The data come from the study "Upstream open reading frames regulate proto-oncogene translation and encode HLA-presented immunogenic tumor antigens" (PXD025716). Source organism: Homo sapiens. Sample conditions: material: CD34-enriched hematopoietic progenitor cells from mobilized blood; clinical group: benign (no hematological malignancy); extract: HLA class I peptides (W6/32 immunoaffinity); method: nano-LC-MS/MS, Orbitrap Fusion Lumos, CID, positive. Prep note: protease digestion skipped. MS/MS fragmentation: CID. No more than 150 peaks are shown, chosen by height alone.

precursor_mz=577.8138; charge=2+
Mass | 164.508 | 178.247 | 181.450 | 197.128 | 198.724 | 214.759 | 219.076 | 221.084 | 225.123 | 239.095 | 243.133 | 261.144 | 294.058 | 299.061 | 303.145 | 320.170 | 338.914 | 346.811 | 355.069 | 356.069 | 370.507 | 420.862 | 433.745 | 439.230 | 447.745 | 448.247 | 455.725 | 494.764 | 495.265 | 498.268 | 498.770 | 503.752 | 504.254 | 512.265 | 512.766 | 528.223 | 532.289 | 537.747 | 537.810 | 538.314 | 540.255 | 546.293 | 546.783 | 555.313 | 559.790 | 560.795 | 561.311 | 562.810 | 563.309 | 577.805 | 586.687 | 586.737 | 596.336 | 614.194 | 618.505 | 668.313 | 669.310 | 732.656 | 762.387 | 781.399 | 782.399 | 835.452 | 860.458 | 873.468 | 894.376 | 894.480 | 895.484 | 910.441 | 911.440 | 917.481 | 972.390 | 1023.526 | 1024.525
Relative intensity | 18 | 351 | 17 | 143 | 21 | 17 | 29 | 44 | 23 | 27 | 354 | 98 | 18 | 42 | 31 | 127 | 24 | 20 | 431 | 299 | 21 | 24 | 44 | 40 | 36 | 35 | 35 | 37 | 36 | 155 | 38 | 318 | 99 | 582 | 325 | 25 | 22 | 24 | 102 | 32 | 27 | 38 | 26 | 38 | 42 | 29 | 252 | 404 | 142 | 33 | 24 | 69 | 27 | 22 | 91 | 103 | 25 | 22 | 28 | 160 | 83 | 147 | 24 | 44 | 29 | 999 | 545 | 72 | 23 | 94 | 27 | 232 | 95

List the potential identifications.
YRYGQLIEI (confidence 0.99)

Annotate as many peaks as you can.
894.480  b7
512.265  b8^2+
895.484  b7 isotope
243.133  y2-H2O
512.766  b8^2+ isotope
503.752  b8-NH3^2+
1023.526  b8
781.399  b6
835.452  y7
320.170  b2
668.313  b5
504.254  b8-NH3^2+ isotope
261.144  y2
1024.525  b8 isotope
782.399  b6 isotope
439.230  b7-NH3^2+
447.745  b7^2+
448.247  b7^2+ isotope
303.145  b2-NH3
540.255  b4
669.310  b5 isotope